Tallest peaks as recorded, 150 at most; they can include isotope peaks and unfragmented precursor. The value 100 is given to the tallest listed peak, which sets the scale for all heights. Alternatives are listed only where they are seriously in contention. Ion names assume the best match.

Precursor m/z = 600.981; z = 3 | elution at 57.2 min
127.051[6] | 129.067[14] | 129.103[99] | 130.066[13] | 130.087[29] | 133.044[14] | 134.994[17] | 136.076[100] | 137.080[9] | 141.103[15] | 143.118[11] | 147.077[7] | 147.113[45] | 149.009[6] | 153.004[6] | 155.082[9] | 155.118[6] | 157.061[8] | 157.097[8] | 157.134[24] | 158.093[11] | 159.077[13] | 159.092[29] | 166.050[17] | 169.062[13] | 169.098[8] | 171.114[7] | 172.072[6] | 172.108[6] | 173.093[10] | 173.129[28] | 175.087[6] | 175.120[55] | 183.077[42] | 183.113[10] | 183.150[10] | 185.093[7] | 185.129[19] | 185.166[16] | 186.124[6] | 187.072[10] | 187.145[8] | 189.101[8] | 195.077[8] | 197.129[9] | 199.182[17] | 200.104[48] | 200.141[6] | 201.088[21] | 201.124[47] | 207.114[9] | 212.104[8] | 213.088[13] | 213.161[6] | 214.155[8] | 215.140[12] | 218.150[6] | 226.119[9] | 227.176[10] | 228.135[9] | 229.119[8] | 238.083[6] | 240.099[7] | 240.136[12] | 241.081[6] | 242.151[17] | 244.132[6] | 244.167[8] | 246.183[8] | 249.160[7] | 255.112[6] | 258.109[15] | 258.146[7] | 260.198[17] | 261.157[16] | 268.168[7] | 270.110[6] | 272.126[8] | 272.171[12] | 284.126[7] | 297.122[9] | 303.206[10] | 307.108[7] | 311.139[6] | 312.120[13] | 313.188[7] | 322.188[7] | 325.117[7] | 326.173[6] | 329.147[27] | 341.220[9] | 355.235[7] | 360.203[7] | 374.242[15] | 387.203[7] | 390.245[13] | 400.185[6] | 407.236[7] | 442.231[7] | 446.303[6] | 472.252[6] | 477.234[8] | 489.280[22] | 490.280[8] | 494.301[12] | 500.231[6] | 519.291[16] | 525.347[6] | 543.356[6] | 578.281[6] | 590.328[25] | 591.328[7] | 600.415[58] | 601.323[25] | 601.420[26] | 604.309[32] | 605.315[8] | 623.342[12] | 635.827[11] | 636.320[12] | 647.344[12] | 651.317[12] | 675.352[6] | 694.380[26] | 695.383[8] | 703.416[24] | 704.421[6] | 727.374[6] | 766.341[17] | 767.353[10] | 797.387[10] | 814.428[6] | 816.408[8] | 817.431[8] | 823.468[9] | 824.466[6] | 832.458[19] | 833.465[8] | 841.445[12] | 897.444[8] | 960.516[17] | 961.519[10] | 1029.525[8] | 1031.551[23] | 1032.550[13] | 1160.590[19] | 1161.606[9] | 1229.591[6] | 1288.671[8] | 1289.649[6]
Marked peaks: 175.120 [y1 +R], 390.245 [y3 +SK], 519.291 [y4 +E], 590.328 [y5 +A], 703.416 [y6 +L], 832.458 [y7 +E], 960.516 [y8 +Q], 1031.551 [y9 +A], 1160.590 [y10 +E], 1288.671 [y11 +Q], 200.104 [b2 +AQ], 329.147 [b3 +E], 400.185 [b4 +A], 158.093 [y1-NH3], 472.252 [y8-NH3++], 635.827 [y11-H2O++], 636.320 [y11-NH3++], 183.077 [b2-NH3], 311.139 [b3-H2O], 312.120 [b3-NH3], 172.108 [a2], 313.188 [internal AIQ], 442.231 [internal QEAI], 591.328 [y5 isotope], 704.421 [y6 isotope], 833.465 [y7 isotope], 961.519 [y8 isotope], 1032.550 [y9 isotope]
Top hit: AQEAIQEAQELAESKR, probability 0.90
Mods: none
Molecular formula: C74H125N23O29
Theoretical neutral mass: 1799.9014 Da
Intensity explained: 23%
Bonds covered: 13 of 15
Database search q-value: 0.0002
Species: Kuenenia stuttgartiensis
Residues the ladder does not order: A1-Q2, S14-K15

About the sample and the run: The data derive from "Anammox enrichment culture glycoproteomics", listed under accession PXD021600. The study's record names Candidatus Kuenenia stuttgartensis and Candidatus Brocadia sapporoensis. Experimental condition: material: enrichment culture biomass. For digestion, trypsin was used. Mass spectrometer Q Exactive, fragmentation HCD.